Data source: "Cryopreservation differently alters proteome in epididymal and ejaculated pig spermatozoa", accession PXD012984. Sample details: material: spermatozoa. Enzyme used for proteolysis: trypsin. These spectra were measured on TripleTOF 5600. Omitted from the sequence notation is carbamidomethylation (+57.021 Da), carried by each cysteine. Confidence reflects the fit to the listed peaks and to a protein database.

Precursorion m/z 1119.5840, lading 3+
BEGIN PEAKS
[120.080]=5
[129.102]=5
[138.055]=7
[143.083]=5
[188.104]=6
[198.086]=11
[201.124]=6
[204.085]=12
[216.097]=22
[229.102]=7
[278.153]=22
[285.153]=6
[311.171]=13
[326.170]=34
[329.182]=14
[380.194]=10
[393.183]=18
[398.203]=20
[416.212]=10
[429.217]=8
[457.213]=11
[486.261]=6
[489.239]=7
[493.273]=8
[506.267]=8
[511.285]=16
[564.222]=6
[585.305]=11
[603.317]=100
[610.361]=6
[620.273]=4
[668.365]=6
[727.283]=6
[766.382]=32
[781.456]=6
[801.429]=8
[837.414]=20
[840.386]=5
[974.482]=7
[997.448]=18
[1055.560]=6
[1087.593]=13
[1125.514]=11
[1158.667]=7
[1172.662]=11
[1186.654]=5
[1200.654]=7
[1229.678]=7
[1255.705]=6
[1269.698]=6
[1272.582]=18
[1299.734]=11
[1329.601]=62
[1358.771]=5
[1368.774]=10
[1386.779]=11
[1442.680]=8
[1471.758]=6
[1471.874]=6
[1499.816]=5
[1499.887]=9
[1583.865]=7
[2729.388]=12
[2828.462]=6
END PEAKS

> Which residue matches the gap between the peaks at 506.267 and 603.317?
It works out to 97.050, which fits proline (P) (residue mass 97.053).

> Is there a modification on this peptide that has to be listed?
No, none.

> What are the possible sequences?
NTLSLVNNFIIRDTILSIGFQCAYPLDMK
Estimated probability: 99%
Close rivals: none

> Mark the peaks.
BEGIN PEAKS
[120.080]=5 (imm(F))
[129.102]=5 (y1-H2O)
[138.055]=7 (?)
[143.083]=5 (?)
[188.104]=6 (a2)
[198.086]=11 (b2-H2O)
[201.124]=6 (LS internal)
[204.085]=12 (?)
[216.097]=22 (b2)
[229.102]=7 (?)
[278.153]=22 (y2)
[285.153]=6 (?)
[311.171]=13 (b3-H2O)
[326.170]=34 (PLD internal)
[329.182]=14 (b3)
[380.194]=10 (?)
[393.183]=18 (y3)
[398.203]=20 (b4-H2O)
[416.212]=10 (b4)
[429.217]=8 (?)
[457.213]=11 (PLDM internal)
[486.261]=6 (?)
[489.239]=7 (y4-NH3)
[493.273]=8 (?)
[506.267]=8 (y4)
[511.285]=16 (b5-H2O)
[564.222]=6 (?)
[585.305]=11 (y5-H2O)
[603.317]=100 (y5)
[610.361]=6 (b6-H2O)
[620.273]=4 (?)
[668.365]=6 (?)
[727.283]=6 (?)
[766.382]=32 (y6)
[781.456]=6 (?)
[801.429]=8 (b14²⁺)
[837.414]=20 (y7)
[840.386]=5 (?)
[974.482]=7 (?)
[997.448]=18 (y8)
[1055.560]=6 (?)
[1087.593]=13 (?)
[1125.514]=11 (y9)
[1158.667]=7 (?)
[1172.662]=11 (?)
[1186.654]=5 (?)
[1200.654]=7 (?)
[1229.678]=7 (b11)
[1255.705]=6 (?)
[1269.698]=6 (?)
[1272.582]=18 (y10)
[1299.734]=11 (?)
[1329.601]=62 (y11)
[1358.771]=5 (?)
[1368.774]=10 (b12-NH3)
[1386.779]=11 (?)
[1442.680]=8 (y12)
[1471.758]=6 (?)
[1471.874]=6 (?)
[1499.816]=5 (?)
[1499.887]=9 (?)
[1583.865]=7 (b14-H2O)
[2729.388]=12 (y23)
[2828.462]=6 (y24)
END PEAKS